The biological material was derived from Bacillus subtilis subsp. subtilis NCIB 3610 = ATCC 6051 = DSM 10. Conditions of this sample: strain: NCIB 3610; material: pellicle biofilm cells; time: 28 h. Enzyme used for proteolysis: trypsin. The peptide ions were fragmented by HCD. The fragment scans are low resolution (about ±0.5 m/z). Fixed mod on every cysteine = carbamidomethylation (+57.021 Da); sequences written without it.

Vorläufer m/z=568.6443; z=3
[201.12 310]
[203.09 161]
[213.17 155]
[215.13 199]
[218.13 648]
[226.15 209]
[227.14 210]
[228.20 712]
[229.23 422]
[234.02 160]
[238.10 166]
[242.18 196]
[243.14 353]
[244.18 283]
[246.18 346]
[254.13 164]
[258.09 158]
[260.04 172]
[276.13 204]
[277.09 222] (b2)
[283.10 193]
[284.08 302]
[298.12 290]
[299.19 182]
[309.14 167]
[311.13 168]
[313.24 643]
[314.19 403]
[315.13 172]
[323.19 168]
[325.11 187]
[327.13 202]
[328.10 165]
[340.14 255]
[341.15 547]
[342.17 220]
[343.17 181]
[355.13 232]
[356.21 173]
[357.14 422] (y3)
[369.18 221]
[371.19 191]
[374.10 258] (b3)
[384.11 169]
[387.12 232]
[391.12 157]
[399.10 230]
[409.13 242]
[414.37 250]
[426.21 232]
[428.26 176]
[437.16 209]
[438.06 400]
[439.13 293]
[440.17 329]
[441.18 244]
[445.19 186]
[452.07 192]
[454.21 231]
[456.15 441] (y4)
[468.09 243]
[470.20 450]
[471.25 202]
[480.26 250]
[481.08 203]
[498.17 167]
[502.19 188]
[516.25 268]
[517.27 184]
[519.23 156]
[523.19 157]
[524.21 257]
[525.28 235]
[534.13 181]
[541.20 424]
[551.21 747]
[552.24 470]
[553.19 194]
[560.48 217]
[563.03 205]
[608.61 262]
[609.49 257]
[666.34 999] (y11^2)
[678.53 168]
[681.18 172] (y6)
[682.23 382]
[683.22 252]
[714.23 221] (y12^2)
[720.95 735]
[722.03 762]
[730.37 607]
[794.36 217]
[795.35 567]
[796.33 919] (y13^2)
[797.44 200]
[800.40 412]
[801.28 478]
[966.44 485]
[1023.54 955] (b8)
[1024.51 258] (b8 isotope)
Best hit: LYPVEHHFQPVLPK
How sure: 90%
Modifications: none | Elemental formula: C83H122N20O19 | Calculated mass: 1702.9195 Da | Precursor error: -4.9 ppm | Explained intensity: 16% | Bond coverage: 6 of 13 | Source protein: DUF3427 domain-containing protein (B4122_4340, A0AAP1E7X4) | Protein positions: 17-30 | Precursor neutral mass: 1702.911 Da | Order taken from the database: V4-F8, Q9-P10, L12-K14